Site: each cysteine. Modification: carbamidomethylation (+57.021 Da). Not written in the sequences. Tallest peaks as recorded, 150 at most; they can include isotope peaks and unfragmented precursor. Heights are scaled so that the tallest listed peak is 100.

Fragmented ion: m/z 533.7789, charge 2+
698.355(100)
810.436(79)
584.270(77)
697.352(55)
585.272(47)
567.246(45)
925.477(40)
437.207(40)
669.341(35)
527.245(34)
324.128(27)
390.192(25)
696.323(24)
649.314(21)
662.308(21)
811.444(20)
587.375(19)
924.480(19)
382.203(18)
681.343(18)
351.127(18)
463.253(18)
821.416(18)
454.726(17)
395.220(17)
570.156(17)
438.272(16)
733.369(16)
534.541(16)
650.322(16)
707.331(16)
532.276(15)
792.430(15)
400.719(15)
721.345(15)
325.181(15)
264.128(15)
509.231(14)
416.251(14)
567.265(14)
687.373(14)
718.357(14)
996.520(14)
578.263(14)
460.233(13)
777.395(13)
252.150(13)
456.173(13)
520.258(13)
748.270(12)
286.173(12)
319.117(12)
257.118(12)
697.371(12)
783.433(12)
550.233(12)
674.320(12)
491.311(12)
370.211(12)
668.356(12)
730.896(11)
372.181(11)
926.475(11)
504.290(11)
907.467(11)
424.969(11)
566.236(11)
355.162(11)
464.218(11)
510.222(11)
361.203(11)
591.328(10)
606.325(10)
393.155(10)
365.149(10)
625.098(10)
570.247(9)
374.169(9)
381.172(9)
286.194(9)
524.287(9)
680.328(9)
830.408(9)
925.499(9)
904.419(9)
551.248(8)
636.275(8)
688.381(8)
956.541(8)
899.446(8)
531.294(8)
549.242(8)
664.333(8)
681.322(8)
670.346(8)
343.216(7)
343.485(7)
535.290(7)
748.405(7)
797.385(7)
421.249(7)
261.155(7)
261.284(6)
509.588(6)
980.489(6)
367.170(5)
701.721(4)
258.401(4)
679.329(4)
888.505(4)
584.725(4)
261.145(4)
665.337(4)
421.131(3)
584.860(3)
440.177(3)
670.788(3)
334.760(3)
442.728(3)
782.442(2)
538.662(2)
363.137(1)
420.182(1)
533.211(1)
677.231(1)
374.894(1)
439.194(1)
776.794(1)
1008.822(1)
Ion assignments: 810.436 is y7, 584.270 is y5, 585.272 is y5 iso1, 567.246 is y5-NH3, 437.207 is internal-LGHE, 527.245 is y4, 324.128 is internal-GHE, 390.192 is y3, 811.444 is y7 iso1, 924.480 is y8, 792.430 is y7-H2O, 509.231 is y4-H2O, 257.118 is b3, 697.371 is y6, 370.211 is b4, 372.181 is y3-H2O, 907.467 is y8-NH3, 510.222 is y4-NH3, 680.328 is y6-NH3, 421.249 is internal-ILGH, 261.155 is y2
First choice: AANILGHENK, confident
PTMs: none | Molecular formula: C45H75N15O15 | Calculated monoisotopic mass: 1065.5567 Da | Mass error: -12.6 ppm | Matched intensity: 30% | Bonds covered: 7 of 9 | Observed mass: 1065.543 Da | Peptide ends: one end was not made by the enzyme

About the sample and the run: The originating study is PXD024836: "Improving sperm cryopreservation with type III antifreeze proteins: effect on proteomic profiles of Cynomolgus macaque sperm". Proteolysis was carried out with trypsin. Spectrometer: timsTOF Pro.